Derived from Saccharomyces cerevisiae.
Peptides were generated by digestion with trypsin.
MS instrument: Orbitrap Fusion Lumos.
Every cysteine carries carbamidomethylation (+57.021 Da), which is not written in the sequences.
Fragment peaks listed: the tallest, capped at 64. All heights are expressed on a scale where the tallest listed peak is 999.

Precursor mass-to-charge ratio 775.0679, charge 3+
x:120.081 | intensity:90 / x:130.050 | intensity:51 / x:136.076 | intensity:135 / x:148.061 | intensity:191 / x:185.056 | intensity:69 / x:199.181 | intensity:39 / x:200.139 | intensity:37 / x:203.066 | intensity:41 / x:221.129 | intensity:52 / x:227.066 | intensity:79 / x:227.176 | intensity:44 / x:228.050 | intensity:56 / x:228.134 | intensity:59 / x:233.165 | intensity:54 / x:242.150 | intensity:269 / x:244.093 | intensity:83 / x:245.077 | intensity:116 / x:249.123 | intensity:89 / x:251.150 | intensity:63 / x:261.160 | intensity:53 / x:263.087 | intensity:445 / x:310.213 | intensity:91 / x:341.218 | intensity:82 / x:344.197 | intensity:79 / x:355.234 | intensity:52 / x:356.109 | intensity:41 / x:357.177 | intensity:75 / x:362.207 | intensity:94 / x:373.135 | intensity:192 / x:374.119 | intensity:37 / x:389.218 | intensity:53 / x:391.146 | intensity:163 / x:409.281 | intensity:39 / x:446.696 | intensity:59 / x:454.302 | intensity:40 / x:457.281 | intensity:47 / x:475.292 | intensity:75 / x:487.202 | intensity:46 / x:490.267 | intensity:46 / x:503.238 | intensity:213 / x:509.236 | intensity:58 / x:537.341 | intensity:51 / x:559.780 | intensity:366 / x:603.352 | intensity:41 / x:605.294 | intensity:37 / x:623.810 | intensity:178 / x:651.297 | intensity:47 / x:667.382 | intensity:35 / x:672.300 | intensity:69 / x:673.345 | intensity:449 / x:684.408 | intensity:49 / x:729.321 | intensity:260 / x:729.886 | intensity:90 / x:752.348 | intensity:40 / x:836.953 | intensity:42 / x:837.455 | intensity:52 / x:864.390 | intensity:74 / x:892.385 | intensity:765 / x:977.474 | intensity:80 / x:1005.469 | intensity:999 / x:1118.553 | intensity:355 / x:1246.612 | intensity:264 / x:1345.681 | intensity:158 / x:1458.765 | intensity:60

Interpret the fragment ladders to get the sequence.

The precursor at m/z 775.0679, charge 3+, has a neutral mass of 2322.182 Da.

y ions read from the C-terminal end; the starting point is water plus a proton (19.018):
y1 148.061: +129.043 = E
y2 263.087: +115.026 = D
y3 391.146: +128.059 = Q
y5 651.297: +260.151 = a mass that would fit F + L/I
y6 752.348: +101.051 = T
Subtract the last y ion from the whole peptide (MH+): 1570.84 = a stretch of undetermined residues

b series, read from the N-terminus, starting from a proton (1.007):
b2 251.150: +250.143 = a mass that would fit H + L/I
b4 509.236: +258.086 = perhaps E + E
b5 672.300: +163.064 = Y
b6 729.321: +57.021 = G
b7 892.385: +163.064 = Y
b8 1005.469: +113.084 = L/I
b9 1118.553: +113.084 = L/I
b10 1246.612: +128.059 = Q
b11 1345.681: +99.069 = V
b12 1458.765: +113.084 = L/I

Joining the ladders at b 1458.765 and y 752.348: 113.08 = L/I

These steps get as far as [250.143][258.086]YGYLLQVLLT[260.151]QDE, leaving the gaps open. L = Leu or Ile.

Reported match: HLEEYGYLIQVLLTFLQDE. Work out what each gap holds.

- HL: calculated 250.143, observed 250.143
- EE: calculated 258.085, observed 258.086
- FL: calculated 260.152, observed 260.151
Peptide mass: 2322.178 Da (calculated).

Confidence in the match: 0.99
Peak assignments: 148.061 (y1), 263.087 (y2), 391.146 (y3), 651.297 (y5), 752.348 (y6), 251.150 (b2), 509.236 (b4), 672.300 (b5), 729.321 (b6), 892.385 (b7), 446.696 (b7++), 1005.469 (b8), 503.238 (b8++), 1118.553 (b9), 559.780 (b9++), 1246.612 (b10), 623.810 (b10++), 1345.681 (b11), 673.345 (b11++), 1458.765 (b12), 729.886 (b12++), 836.953 (b14++), 130.050 (y1-H2O), 245.077 (y2-H2O), 373.135 (y3-H2O), 374.119 (y3-NH3), 487.202 (y4-NH3), 864.390 (a7), 977.474 (a8), 199.181 (internal LI-CO), 200.139 (internal QV-CO), 221.129 (internal TF-CO), 227.176 (internal LI), 228.134 (internal QV), 233.165 (internal FL-CO), 242.150 (internal IQ), 244.093 (internal QD), 249.123 (internal TF), 261.160 (internal FL), 341.218 (internal IQV), 344.197 (internal LTF-H2O), 355.234 (internal LIQ), 357.177 (internal LQD), 362.207 (internal LTF), 389.218 (internal FLQ), 454.302 (internal LIQV), 475.292 (internal LLTF), 490.267 (internal TFLQ), 120.081 (immonium F), 136.076 (immonium Y), 837.455 (b14++ M+1)